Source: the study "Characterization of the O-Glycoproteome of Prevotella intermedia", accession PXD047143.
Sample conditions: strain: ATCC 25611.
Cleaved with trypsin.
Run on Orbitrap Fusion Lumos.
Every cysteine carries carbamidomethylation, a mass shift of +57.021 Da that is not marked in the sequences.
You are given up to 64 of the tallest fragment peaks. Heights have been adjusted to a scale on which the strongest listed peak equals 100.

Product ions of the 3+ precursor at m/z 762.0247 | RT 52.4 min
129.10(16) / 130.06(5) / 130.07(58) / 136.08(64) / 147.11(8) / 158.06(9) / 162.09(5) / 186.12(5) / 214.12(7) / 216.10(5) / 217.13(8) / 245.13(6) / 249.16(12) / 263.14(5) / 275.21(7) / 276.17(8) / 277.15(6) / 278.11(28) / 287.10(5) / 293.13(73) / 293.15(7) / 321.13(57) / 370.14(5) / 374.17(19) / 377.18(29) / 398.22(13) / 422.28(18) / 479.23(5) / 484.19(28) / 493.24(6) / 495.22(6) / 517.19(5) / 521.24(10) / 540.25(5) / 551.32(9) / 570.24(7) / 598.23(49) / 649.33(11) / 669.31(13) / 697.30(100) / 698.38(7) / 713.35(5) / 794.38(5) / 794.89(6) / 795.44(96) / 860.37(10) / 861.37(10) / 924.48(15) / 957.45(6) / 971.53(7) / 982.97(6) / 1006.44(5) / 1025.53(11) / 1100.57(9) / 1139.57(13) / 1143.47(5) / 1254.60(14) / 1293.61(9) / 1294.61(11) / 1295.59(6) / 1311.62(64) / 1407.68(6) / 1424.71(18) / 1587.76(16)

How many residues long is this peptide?
The peptide is 18 residues long.

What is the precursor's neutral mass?
The value is 2283.052 Da, the product of (m/z − 1.00728) and 3.

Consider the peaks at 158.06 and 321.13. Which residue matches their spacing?
The gap comes to 163.07. The residue that fits is tyrosine (Y), residue mass 163.06.

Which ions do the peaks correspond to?
697.30 is b5, 795.44 is y6, 293.13 is a2, 1311.62 is y11, 136.08 is Y immonium, 130.07 is a1, 321.13 is b2, 598.23 is b4, 377.18 is internal-YNV, 484.19 is b3, 278.11 is internal-YN, 374.17 is internal-EPF, 1424.71 is y12, 422.28 is y3, 129.10 is y1-18, 1587.76 is y13, 924.48 is y7, 1254.60 is y10, 1139.57 is y9, 398.22 is y6^2, 669.31 is a5, 249.16 is internal-YI-28, 1025.53 is y8, 649.33 is internal-PFEFK, 1294.61 is y11-17, 521.24 is internal-PFEF, 861.37 is b6 13C, 860.37 is b6, 158.06 is b1, 551.32 is y4, 1293.61 is y11-18, 147.11 is y1, 276.17 is internal-FK, 217.13 is internal-PF-28, 214.12 is internal-NV, 698.38 is y5, 570.24 is a4, 275.21 is y2, 245.13 is internal-PF, 1407.68 is y12-17, 277.15 is internal-YI, 263.14 is internal-VY, 186.12 is internal-NV-28, 794.38 is y13^2, 216.10 is internal-NT, 287.10 is internal-GDN, 540.25 is internal-YYNV

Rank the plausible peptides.
[Delta:H(2)C(2)]-MYYNVYIGDNTEPFEFKK - 0.90